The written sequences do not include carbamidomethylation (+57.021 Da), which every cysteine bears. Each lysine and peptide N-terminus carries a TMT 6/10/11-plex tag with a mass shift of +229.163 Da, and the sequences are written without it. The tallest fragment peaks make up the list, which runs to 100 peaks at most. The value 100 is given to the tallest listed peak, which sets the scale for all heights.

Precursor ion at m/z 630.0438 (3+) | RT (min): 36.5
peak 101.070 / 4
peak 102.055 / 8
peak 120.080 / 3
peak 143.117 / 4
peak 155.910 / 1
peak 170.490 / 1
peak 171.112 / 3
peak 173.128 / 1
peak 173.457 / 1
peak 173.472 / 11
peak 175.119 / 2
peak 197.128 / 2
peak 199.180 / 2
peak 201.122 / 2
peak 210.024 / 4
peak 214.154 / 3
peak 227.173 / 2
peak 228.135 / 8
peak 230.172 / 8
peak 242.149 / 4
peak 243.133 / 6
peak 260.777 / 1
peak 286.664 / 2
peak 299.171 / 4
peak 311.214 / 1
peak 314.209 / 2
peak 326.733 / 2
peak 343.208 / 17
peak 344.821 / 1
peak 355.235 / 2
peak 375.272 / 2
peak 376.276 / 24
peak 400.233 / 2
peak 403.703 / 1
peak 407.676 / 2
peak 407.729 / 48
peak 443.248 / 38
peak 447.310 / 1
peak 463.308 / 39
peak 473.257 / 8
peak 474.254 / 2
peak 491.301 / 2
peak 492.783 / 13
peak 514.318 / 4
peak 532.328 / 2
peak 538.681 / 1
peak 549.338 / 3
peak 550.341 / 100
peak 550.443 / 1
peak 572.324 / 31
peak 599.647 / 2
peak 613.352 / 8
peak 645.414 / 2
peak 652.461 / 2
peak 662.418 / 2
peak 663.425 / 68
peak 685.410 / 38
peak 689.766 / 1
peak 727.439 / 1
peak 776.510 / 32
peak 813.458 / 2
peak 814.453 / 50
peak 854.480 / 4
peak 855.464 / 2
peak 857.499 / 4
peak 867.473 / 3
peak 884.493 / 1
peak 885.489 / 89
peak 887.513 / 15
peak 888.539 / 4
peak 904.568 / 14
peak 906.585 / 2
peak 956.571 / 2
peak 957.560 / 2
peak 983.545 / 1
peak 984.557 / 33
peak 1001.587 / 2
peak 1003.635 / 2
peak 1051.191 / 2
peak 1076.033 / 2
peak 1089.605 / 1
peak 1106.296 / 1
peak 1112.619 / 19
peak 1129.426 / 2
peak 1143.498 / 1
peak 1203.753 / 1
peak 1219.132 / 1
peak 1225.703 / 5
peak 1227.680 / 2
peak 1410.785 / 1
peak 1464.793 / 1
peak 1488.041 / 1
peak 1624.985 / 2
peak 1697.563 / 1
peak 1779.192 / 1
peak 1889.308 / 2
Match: AGDVLEAVQLISSK, 0.99
Monoisotopic mass: 1887.1083 Da; Precursor mass error: +0.7 ppm; Explained intensity: 71%; Backbone bonds with an ion: 11 of 13; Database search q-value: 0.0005; Measured neutral mass: 1887.110 Da
Fragment annotation: [(376.276, "y1"), (463.308, "y2"), (550.341, "y3"), (663.425, "y4"), (776.510, "y5"), (904.568, "y6"), (1003.635, "y7"), (473.257, "b3"), (572.324, "b4"), (685.410, "b5"), (814.453, "b6"), (885.489, "b7"), (984.557, "b8"), (1112.619, "b9"), (1225.703, "b10"), (532.328, "y3-18"), (645.414, "y4-18"), (867.473, "b7-18"), (857.499, "a7"), (143.117, "int(AV-28)"), (171.112, "int(AV)"), (173.128, "int(IS-28)"), (201.122, "int(IS)"), (214.154, "int(QL-28)"), (228.135, "int(VQ)"), (242.149, "int(QL)"), (243.133, "int(LE)"), (299.171, "int(AVQ)"), (314.209, "int(LIS)"), (355.235, "int(QLI)"), (101.070, "imm. Q"), (102.055, "imm. E"), (230.172, "whole tag")]

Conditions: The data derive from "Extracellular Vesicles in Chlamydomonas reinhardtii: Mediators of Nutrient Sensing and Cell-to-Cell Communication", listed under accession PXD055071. Source species: Chlamydomonas reinhardtii. The digestion used trypsin. Data were collected with HCD fragmentation on Orbitrap Fusion.